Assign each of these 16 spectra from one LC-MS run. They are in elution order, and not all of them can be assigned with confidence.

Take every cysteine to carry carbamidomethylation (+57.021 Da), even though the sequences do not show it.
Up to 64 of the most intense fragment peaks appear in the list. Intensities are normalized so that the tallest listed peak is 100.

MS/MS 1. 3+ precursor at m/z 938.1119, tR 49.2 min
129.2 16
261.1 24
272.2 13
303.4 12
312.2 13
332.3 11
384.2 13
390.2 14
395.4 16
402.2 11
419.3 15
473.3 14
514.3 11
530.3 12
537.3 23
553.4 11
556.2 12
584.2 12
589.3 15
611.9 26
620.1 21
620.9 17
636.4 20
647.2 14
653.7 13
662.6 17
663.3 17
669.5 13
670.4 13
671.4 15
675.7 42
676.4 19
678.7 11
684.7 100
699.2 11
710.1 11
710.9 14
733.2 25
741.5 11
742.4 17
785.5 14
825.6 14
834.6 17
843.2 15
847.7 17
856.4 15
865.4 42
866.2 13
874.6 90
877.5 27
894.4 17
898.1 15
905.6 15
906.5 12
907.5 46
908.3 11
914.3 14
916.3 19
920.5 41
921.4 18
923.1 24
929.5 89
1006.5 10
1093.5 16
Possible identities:
1) SAQNSTVAVASQPTITYSEGSGEQSANK - very likely
Theoretical neutral mass: 2811.3159 Da
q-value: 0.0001
Peak labels:
- y1-H2O, 129.2
- y2, 261.1
- y3, 332.3
- b4-NH3, 384.2
- y4-NH3, 402.2
- y4, 419.3
- y5-NH3, 530.3
- b6, 589.3
- b7-H2O, 670.4
- b7-NH3, 671.4
- y7, 733.2
- b8-NH3, 742.4
- y9, 877.5
- b10, 929.5
- y10, 1006.5
- y11, 1093.5

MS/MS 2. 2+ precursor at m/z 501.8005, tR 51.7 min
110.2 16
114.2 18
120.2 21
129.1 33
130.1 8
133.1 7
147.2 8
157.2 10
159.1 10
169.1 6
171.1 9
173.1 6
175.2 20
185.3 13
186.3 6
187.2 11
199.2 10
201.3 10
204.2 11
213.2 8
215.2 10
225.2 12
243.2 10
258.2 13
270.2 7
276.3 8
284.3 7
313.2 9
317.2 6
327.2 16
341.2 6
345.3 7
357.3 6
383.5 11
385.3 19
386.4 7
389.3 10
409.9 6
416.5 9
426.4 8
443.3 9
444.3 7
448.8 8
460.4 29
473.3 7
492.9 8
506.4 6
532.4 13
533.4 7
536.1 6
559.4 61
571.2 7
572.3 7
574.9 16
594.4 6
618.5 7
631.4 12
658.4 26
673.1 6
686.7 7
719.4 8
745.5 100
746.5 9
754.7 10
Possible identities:
1) SGISVVAITR - near certain
Theoretical neutral mass: 1001.5869 Da
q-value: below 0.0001
Peak labels:
- y1-H2O, 157.2
- y1, 175.2
- b3, 258.2
- y2, 276.3
- a4, 317.2
- b4-H2O, 327.2
- b4, 345.3
- y3, 389.3
- b5-H2O, 426.4
- y4-NH3, 443.3
- b5, 444.3
- y4, 460.4
- precursor-H2O²⁺, 492.9
- y5, 559.4
- y6, 658.4
- y7, 745.5
- y7+i, 746.5

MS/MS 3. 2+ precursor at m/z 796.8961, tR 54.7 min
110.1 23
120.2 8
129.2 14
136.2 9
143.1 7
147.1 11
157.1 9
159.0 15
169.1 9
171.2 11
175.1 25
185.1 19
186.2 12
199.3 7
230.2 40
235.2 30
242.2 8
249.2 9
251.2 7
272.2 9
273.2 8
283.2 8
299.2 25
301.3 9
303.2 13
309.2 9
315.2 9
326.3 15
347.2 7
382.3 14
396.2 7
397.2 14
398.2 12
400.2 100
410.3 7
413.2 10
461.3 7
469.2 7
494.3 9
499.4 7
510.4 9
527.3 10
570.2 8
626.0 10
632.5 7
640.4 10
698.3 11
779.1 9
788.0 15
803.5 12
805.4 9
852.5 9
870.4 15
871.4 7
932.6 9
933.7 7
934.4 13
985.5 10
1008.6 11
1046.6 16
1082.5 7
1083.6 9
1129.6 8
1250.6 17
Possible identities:
1) TGAIGFNEYLNHTR - near certain
Theoretical neutral mass: 1591.7743 Da
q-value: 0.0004
Peak labels:
- Imm-H, 110.1
- Imm-F, 120.2
- Imm-Y, 136.2
- y1-H2O, 157.1
- b2, 159.0
- y1, 175.1
- b3, 230.2
- a4, 315.2
- b5-H2O, 382.3
- y3-NH3, 396.2
- b5, 400.2
- y3, 413.2
- y4, 527.3
- y10²⁺, 626.0
- y5, 640.4
- precursor-H2O²⁺, 788.0
- y6, 803.5
- y7, 932.6
- y8, 1046.6
- y10, 1250.6

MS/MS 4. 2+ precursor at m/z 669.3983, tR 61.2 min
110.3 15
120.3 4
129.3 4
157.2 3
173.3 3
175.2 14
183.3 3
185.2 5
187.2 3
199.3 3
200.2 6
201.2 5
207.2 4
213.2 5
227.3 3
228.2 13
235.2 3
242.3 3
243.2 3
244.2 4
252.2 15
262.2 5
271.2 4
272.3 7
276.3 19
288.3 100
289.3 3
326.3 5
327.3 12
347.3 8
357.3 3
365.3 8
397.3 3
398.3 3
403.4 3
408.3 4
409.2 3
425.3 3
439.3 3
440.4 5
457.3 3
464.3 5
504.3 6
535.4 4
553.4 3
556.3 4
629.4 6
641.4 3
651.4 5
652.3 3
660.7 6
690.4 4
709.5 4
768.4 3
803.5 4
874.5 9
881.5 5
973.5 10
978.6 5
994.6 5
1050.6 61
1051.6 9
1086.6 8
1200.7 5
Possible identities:
1) LNVLLRPEDLR - near certain
Theoretical neutral mass: 1336.7827 Da
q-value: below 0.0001
Peak labels:
- y1-H2O, 157.2
- y1, 175.2
- a2, 200.2
- b2, 228.2
- y2-NH3, 271.2
- y2, 288.3
- b3, 327.3
- y3, 403.4
- b4, 440.4
- b5-H2O, 535.4
- b5, 553.4
- y5, 629.4
- b6, 709.5
- y6-NH3, 768.4
- y7-NH3, 881.5
- y8-NH3, 994.6
- b9, 1050.6
- b9+i, 1051.6

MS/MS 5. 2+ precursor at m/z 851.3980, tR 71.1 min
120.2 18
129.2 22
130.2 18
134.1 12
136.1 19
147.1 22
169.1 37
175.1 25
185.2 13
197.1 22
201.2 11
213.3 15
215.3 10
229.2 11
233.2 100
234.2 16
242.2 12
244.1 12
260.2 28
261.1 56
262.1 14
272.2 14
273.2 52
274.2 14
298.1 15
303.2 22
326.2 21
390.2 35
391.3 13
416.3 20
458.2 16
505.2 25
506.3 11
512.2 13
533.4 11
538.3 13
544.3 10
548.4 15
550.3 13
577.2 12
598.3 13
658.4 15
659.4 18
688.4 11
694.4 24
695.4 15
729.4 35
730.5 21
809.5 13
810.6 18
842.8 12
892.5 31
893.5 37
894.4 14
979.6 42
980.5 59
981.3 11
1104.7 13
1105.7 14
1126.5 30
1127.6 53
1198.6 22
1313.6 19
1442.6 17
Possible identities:
1) M[+15.9949]LEDAFSYANQLGAR - near certain
Theoretical neutral mass: 1700.7828 Da
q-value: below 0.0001
Peak labels:
- Imm-F, 120.2
- Imm-Y, 136.1
- y1, 175.1
- y2-NH3, 229.2
- a2, 233.2
- b2, 261.1
- y3, 303.2
- b3, 390.2
- b3+i, 391.3
- y4, 416.3
- b4, 505.2
- b4+i, 506.3
- y5, 544.3
- y6, 658.4
- y7, 729.4
- y7+i, 730.5
- y8, 892.5
- y9, 979.6
- y10, 1126.5

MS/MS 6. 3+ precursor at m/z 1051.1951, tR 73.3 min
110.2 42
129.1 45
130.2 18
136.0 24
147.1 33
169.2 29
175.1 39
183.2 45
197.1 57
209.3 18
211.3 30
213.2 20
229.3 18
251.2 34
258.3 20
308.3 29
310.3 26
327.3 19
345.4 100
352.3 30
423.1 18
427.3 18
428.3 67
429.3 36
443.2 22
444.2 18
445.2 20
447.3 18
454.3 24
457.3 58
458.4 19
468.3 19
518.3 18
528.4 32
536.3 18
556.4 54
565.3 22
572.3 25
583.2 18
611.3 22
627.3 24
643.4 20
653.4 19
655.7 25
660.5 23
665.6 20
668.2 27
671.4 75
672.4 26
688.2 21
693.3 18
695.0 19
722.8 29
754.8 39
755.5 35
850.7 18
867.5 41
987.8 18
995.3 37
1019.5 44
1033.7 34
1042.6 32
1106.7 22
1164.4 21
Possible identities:
1) TFAHVDPVKEPIPVIPTCHYM[+15.9949]MGGIPTK - toss-up
2) TFAHVDPVKEPIPVIPTCHYMM[+15.9949]GGIPTK - toss-up
Peak labels (first sequence):
- Imm-H, 110.2
- y1-H2O, 129.1
- Imm-Y, 136.0
- y1, 147.1
- b4²⁺, 229.3
- y5²⁺, 258.3
- y3-H2O, 327.3
- y3, 345.4
- y7²⁺, 352.3
- b4, 457.3
- y4, 458.4
- b5, 556.4
- y6, 572.3
- b11²⁺, 611.3
- a6, 643.4
- b6-H2O, 653.4
- b12²⁺ or b18³⁺, 668.2
- b6, 671.4
- b6+i, 672.4
- b8, 867.5
- b10-H2O, 1106.7

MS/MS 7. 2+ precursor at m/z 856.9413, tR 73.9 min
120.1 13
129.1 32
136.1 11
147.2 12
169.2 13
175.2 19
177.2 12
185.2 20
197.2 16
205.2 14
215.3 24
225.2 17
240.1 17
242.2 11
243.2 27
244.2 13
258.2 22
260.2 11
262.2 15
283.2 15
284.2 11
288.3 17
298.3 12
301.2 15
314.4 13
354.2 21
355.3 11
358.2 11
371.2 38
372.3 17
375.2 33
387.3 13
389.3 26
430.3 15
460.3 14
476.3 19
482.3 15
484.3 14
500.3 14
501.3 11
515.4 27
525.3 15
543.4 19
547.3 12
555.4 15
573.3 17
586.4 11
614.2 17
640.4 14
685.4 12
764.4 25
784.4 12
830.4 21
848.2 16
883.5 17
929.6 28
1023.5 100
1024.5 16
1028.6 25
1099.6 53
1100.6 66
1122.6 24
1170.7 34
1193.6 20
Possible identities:
1) GFTTLAVPSEYATDIK - near certain
Theoretical neutral mass: 1711.8669 Da
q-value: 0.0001
Taxon: Salmonella phage
Peak labels:
- Imm-F, 120.1
- y1-H2O, 129.1
- Imm-Y, 136.1
- y1, 147.2
- a2, 177.2
- b2, 205.2
- y2-H2O, 242.2
- y2-NH3, 243.2
- y2, 260.2
- y3-NH3, 358.2
- y3, 375.2
- b4-H2O, 389.3
- y4, 476.3
- y5, 547.3
- b6-H2O, 573.3
- precursor-H2O²⁺, 848.2
- y9, 1023.5
- y9+i, 1024.5
- y10, 1122.6
- y11, 1193.6

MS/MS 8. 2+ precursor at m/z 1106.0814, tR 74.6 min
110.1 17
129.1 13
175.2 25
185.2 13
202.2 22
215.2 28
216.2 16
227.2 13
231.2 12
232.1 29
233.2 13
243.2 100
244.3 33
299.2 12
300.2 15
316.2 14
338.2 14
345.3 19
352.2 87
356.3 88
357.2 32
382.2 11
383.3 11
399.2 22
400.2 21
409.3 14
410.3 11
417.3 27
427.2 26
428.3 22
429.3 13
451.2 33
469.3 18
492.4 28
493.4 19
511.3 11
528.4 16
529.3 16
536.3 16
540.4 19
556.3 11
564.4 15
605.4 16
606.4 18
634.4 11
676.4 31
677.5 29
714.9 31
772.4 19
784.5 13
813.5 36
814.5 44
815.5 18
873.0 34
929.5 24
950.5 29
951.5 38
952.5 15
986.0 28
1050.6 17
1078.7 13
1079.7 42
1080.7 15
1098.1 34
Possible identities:
1) IELLAEDFSDKHHALFLGR - near certain
Theoretical neutral mass: 2210.1484 Da
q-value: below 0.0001
Peak labels:
- Imm-H, 110.1
- y1, 175.2
- a2, 215.2
- y2, 232.1
- b2, 243.2
- b3-H2O, 338.2
- y3, 345.3
- b3, 356.3
- b4, 469.3
- y4, 492.4
- b5, 540.4
- y5, 605.4
- y6, 676.4
- b7, 784.5
- y7, 813.5
- y8, 950.5
- y9, 1078.7

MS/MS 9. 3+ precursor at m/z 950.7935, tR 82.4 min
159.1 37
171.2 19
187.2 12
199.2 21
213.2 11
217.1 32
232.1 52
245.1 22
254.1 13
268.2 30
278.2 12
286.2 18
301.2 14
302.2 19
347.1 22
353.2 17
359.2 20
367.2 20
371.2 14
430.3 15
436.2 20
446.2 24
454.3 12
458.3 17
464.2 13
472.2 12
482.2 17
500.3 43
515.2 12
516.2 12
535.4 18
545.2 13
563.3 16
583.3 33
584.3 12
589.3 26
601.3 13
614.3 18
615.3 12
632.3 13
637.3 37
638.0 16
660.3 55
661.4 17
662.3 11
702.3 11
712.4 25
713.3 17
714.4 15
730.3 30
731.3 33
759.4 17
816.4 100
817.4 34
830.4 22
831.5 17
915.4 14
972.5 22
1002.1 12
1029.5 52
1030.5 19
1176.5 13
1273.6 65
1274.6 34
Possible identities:
1) VVSVNYSVPSWETEPFGGVGVANQDGR - near certain
Theoretical neutral mass: 2849.3620 Da
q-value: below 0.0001
Taxon: Salmonella phage
Peak labels:
- Imm-W, 159.1
- a2, 171.2
- b2, 199.2
- y2, 232.1
- b3-H2O, 268.2
- b3, 286.2
- y3, 347.1
- b4-H2O, 367.2
- y9²⁺ or y4-NH3, 458.3
- b5-NH3, 482.2
- y11²⁺, 515.2
- y5, 589.3
- y13²⁺, 637.3
- y6, 660.3
- y6+i, 661.4
- y14²⁺, 702.3
- b7-H2O, 731.3
- y7, 759.4
- y8, 816.4
- y8+i, 817.4
- b8-H2O, 830.4
- y9, 915.4
- y10, 972.5
- y19²⁺, 1002.1
- y11, 1029.5
- y11+i, 1030.5
- y12 or y22²⁺, 1176.5
- y13, 1273.6
- y13+i, 1274.6

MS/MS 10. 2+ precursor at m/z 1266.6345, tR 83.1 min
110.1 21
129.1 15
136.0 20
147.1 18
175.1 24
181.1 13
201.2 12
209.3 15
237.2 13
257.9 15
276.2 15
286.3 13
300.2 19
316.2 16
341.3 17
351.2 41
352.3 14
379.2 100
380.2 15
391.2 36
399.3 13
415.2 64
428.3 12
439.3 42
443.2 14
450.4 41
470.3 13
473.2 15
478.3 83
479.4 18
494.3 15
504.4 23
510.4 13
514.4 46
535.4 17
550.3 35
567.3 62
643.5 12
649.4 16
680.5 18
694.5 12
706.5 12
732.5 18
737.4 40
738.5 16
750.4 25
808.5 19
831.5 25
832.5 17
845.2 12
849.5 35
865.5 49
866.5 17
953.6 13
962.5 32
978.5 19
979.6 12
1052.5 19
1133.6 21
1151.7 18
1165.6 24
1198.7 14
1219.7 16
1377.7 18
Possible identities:
1) VDAEVISPDKTPDLPNFAETFAR - very likely
Theoretical neutral mass: 2531.2544 Da
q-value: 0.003
Peak labels:
- y1, 175.1
- b3, 286.3
- b4, 415.2
- y4, 494.3
- b5, 514.4
- y12-H2O²⁺, 680.5
- y17²⁺, 953.6
- y9, 1052.5
- y10, 1165.6
- y12, 1377.7

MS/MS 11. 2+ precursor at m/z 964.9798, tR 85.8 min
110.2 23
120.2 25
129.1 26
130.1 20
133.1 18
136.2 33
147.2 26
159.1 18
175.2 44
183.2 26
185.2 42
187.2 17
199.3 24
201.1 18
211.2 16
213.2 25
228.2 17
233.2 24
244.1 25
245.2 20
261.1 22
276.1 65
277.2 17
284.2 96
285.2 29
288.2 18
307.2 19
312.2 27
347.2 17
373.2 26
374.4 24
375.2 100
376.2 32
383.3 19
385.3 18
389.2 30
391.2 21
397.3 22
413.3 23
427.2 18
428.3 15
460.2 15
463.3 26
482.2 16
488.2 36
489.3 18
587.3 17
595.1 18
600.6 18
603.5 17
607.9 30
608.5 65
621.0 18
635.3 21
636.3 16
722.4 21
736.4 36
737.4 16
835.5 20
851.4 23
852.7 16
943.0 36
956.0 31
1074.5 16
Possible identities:
1) [-17.0265]-QTIHCVLVDESQFLTR - likely
2) MDKAFTRVDETFEAIR - long shot
Peak labels (first sequence):
- Imm-H, 110.2
- Imm-F, 120.2
- y1, 175.2
- a2, 185.2
- b2, 213.2
- y2, 276.1
- y3, 389.2
- b4, 463.3
- b6, 722.4
- b7, 835.5
- precursor-H2O²⁺, 956.0

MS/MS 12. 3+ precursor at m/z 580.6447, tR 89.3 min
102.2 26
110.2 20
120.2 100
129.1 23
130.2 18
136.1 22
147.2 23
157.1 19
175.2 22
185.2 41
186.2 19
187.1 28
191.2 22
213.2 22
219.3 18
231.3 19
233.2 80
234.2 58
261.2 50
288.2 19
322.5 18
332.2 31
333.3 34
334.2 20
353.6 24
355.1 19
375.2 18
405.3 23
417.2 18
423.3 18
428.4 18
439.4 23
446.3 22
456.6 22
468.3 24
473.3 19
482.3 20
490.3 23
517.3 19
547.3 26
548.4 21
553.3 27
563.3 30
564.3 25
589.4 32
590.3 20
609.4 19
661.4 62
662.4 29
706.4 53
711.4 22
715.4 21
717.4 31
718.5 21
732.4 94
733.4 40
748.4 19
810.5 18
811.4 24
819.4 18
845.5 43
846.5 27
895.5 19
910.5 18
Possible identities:
1) FLAFGETELANTLVSK - near certain
Theoretical neutral mass: 1738.9142 Da
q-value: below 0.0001
Peak labels:
- Imm-F, 120.2
- y1-H2O, 129.1
- y1, 147.2
- a2, 233.2
- y2, 234.2
- b2, 261.2
- b3, 332.2
- y3, 333.3
- y8²⁺, 423.3
- b8-H2O²⁺, 439.4
- y4, 446.3
- y5, 547.3
- y6, 661.4
- y6+i, 662.4
- y7-NH3, 715.4
- y7, 732.4
- y7+i, 733.4
- y8, 845.5
- y8+i, 846.5
- b8, 895.5

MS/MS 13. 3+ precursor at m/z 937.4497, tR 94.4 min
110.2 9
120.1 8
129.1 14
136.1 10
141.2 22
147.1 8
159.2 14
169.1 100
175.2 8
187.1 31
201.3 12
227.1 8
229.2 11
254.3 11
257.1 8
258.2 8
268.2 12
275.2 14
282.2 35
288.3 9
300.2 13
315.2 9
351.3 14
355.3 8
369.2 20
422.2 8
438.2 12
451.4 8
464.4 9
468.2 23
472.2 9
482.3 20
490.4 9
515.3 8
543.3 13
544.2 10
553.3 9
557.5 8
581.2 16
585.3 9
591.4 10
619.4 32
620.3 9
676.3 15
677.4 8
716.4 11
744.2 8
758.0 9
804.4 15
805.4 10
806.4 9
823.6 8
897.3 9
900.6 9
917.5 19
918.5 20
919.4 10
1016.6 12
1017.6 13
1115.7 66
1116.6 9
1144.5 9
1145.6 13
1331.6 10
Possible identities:
1) GEIPAIPASLIHPSLCCYDMFYQK - very likely
Theoretical neutral mass: 2809.3278 Da
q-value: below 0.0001
Peak labels:
- Imm-H, 110.2
- Imm-F, 120.1
- y1-H2O, 129.1
- Imm-Y, 136.1
- y1, 147.1
- a2, 159.2
- b2-H2O, 169.1
- b2, 187.1
- y2-H2O, 257.1
- y2, 275.2
- b3-H2O, 282.2
- b3, 300.2
- a4, 369.2
- y3, 438.2
- b5, 468.2
- a6, 553.3
- b6, 581.2
- y4, 585.3
- b12-H2O²⁺, 591.4
- y5, 716.4
- y18³⁺, 744.2
- y11²⁺, 758.0
- y23³⁺, 918.5
- y18²⁺, 1115.7

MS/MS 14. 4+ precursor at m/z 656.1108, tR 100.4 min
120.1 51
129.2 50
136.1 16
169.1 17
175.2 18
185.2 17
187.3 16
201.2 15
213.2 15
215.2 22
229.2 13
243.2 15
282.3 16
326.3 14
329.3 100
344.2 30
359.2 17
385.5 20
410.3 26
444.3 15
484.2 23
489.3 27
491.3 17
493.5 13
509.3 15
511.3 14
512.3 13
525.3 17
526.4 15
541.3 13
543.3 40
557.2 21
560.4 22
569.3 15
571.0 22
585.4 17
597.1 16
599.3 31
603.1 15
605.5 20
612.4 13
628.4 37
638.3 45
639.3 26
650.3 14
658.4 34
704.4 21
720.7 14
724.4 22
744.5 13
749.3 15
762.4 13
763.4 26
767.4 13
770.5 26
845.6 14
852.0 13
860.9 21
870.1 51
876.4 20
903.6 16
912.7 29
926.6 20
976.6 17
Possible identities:
1) ELKLDYTLKPMDFSGIIPALQTK - near certain
Theoretical neutral mass: 2620.4186 Da
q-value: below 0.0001
Peak labels:
- Imm-F, 120.1
- Imm-Y, 136.1
- a2, 215.2
- b2 or b4²⁺, 243.2
- y6²⁺, 329.3
- y3-NH3, 359.2
- b4, 484.2
- y4, 489.3
- y5-NH3 or y15-H2O³⁺, 543.3
- y5, 560.4
- b5, 599.3
- b12²⁺, 724.4
- b6, 762.4
- y7, 770.5
- b15²⁺, 870.1
- b16²⁺, 926.6

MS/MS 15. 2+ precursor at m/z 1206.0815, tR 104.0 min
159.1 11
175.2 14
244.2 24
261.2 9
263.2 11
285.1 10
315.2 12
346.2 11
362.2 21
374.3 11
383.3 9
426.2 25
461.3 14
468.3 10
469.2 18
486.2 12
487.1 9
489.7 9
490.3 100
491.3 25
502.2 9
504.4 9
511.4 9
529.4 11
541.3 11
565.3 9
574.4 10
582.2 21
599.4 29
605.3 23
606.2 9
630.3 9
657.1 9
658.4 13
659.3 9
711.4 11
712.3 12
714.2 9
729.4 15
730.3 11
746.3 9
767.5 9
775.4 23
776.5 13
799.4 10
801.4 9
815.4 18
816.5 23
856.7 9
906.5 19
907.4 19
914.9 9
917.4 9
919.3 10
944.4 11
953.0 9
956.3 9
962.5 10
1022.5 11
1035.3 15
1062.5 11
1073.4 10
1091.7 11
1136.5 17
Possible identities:
1) NSLGNLFSVETLTEMGIDPAM[+15.9949]R - near certain
Theoretical neutral mass: 2410.1508 Da
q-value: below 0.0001
Peak labels:
- y1, 175.2
- b3, 315.2
- b5-H2O, 468.3
- b5-NH3, 469.2
- b5, 486.2
- y4, 490.3
- y4+i, 491.3
- b6, 599.4
- y5, 605.3
- y5+i, 606.2
- b7-NH3, 729.4
- b7, 746.3
- y7, 775.4
- y7+i, 776.5
- b8-H2O, 815.4
- b8-NH3, 816.5
- y8, 906.5
- y10, 1136.5

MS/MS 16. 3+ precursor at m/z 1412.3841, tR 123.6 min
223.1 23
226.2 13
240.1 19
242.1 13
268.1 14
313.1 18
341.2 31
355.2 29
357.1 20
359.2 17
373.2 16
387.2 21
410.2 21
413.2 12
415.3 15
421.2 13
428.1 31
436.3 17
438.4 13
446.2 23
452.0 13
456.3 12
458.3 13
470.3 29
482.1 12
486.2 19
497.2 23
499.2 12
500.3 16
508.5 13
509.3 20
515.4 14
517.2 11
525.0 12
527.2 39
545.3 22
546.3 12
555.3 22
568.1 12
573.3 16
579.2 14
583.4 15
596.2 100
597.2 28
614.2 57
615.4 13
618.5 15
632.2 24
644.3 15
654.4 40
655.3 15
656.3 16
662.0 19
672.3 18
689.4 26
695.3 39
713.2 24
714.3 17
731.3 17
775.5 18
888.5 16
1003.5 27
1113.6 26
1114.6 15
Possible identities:
1) ADDGSVSVPGIFASVPYCIQLLDGPYVETAPEVVAAFRPK - toss-up
Peak labels:
- y2-H2O, 226.2
- b4, 359.2
- b5-H2O, 428.1
- b5, 446.2
- a6, 517.2
- b6-H2O, 527.2
- b6, 545.3
- b7-H2O, 614.2
- b7-H2O+i, 615.4
- y5, 618.5
- b7, 632.2
- y6, 689.4
- b8, 731.3
- y10, 1113.6
- y10+i, 1114.6

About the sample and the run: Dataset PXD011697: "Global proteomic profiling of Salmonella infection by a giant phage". Sampled organism(s): Salmonella phage SPN3US. Recorded for this sample: material: cells; medium: M9CA medium with glucose. The proteins had been digested by trypsin. Acquisition instrument: Orbitrap Fusion Lumos. Fragment masses are of low resolution, good to about 0.5 m/z.